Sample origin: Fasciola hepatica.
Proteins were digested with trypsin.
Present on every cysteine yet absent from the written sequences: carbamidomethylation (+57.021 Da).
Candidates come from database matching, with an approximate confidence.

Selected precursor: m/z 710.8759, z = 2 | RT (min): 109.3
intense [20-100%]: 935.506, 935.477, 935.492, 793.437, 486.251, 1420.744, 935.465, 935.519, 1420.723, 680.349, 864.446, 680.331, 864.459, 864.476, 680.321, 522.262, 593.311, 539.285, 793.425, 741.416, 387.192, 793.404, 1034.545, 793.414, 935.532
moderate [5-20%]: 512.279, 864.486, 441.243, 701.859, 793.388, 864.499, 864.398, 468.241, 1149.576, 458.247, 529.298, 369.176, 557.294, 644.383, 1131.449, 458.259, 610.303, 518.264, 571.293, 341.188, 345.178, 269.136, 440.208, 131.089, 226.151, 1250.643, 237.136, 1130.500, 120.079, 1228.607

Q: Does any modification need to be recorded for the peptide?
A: No, nothing to report.

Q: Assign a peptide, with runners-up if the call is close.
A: LGTDVAALSAAFER (very strong, 99%)

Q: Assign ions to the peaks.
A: 522.262 y4 | 593.311 y5 | 680.331 y6 | 793.425 y7 | 864.459 y8 | 935.492 y9 | 1034.545 y10 | 1149.576 y11 | 1250.643 y12 | 387.192 b4 | 486.251 b5 | 557.294 b6 | 741.416 b8 | 369.176 b4-H2O | 468.241 b5-H2O | 539.285 b6-H2O | 1228.607 b13-H2O | 458.259 a5 | 529.298 a6 | 701.859 precursor-H2O^2+ | 1420.744 precursor | 120.079 Imm-F